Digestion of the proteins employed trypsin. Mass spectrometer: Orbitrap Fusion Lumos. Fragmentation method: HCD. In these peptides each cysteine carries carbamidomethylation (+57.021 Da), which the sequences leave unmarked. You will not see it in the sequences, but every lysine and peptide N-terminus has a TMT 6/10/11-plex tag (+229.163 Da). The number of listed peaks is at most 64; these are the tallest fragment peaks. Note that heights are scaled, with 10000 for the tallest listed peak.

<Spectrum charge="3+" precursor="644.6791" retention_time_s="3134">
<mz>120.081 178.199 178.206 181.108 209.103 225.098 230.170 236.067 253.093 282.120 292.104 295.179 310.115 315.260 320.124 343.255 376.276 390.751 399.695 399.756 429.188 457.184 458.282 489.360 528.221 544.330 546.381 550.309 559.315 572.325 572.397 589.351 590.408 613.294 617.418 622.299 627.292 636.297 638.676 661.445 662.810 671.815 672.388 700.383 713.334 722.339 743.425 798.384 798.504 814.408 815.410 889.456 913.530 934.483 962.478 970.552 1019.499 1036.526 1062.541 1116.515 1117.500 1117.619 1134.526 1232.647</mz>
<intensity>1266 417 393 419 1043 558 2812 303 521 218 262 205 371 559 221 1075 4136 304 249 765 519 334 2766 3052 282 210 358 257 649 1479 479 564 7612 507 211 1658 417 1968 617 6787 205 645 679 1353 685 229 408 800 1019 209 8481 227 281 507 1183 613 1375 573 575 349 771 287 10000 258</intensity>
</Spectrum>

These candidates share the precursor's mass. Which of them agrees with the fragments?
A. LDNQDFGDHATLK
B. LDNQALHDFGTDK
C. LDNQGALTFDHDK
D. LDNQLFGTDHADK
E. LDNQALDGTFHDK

A - LDNQDFGDHATLK. Count the b and y ions that match: 22 for A, 6 for B, 6 for C, 6 for D and 6 for E.

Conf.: 0.99
Interpreted peaks:
ion	m/z
y1	376.276
y2	489.360
y3	590.408
y4	661.445
y5	798.504
y5++	399.756
y6	913.530
y7	970.552
y8	1117.619
y8++	559.315
y9	1232.647
b1	343.255
b2	458.282
b3	572.325
b4	700.383
b5	815.410
b6	962.478
b7	1019.499
b8	1134.526
b9++	636.297
b10++	671.815
b11++	722.339
y3-H2O	572.397
y5-H2O++	390.751
y8-H2O++	550.309
b5-NH3	798.384
b8-H2O	1116.515
b8-NH3	1117.500
b9-H2O++	627.292
b10-H2O++	662.810
b11-H2O++	713.334
a1	315.260
a3	544.330
a4	672.388
a6	934.483
p-H2O+++	638.676
internal-HA-CO	181.108
internal-HA	209.103
internal-DH-CO	225.098
internal-DH	253.093
internal-GDH	310.115
internal-DFG	320.124
internal-FGDH	457.184
immonium F	120.081
cleaved tag	230.170